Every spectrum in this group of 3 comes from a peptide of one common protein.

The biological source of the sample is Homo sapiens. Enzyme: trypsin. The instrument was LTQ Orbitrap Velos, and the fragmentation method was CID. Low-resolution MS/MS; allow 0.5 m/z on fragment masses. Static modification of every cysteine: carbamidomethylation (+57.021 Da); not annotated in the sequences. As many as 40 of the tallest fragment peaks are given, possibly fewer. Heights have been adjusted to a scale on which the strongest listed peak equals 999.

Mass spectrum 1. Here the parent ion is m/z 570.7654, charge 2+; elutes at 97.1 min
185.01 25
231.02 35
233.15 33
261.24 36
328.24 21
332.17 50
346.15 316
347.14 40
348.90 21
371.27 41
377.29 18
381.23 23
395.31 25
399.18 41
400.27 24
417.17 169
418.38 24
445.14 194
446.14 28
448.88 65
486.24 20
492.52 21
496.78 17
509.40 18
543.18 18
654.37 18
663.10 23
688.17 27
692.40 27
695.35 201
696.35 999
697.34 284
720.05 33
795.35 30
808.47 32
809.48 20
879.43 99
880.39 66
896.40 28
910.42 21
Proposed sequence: DDDVPLDWR[Label:13C(6)15N(4)], near certain, 99%
Peak labels: 696.35 [y5] | 346.15 [b3] | 697.34 [y5 13C] | 445.14 [b4] | 417.17 [a4] | 371.27 [y2] | 231.02 [b2] | 795.35 [y6] | 446.14 [b4 13C] | 185.01 [y1] | 348.90 [y5²⁺] | 910.42 [y7] | 486.24 [y3]

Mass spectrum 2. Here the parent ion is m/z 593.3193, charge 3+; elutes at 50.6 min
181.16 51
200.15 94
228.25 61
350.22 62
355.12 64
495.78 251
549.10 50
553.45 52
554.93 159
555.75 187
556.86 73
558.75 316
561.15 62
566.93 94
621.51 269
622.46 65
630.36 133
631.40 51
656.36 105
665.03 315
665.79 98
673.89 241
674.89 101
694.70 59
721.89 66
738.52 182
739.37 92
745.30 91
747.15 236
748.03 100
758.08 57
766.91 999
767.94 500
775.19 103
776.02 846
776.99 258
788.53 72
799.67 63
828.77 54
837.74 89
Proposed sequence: NLGFSPGDR[Label:13C(6)]EENIR[Label:13C(6)]R[Label:13C(6)], near certain, 99%
Peak labels: 766.91 [y13-H2O²⁺] | 776.02 [y13²⁺] | 665.03 [y11-H2O²⁺] | 621.51 [y10-H2O²⁺] | 495.78 [y7²⁺] | 673.89 [y11²⁺] | 738.52 [y12-H2O²⁺] | 630.36 [y10²⁺] | 200.15 [a2] | 788.53 [b8] | 799.67 [b14²⁺] | 350.22 [y5²⁺] | 228.25 [b2] | 181.16 [y1]

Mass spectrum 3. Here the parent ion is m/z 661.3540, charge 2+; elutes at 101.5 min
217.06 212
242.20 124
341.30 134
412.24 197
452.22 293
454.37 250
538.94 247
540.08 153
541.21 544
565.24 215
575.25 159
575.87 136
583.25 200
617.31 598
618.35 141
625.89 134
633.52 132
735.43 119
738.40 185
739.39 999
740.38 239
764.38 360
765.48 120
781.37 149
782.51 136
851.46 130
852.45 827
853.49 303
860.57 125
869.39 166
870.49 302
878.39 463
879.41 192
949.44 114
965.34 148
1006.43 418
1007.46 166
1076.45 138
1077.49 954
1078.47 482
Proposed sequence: MIAGANFYIVGR[Label:13C(6)15N(4)], near certain, 99%
Peak labels: 1077.49 [y10] | 617.31 [y5] | 541.21 [b6-NH3] | 1078.47 [y10 13C] | 878.39 [y7] | 1006.43 [y9] | 764.38 [y6] | 454.37 [y4] | 217.06 [a2] | 879.41 [y7 13C] | 1007.46 [y9 13C] | 618.35 [y5 13C] | 341.30 [y3] | 242.20 [y2] | 765.48 [y6 13C] | 949.44 [y8]

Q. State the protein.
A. Bifunctional 3'-phosphoadenosine 5'-phosphosulfate synthase 2 (PAPSS2, O95340).

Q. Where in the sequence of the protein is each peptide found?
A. NLGFSPGDREENIRR (88-102), DDDVPLDWR (450-458), MIAGANFYIVGR (501-512).

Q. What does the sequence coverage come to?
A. 6% (36 of 614 residues).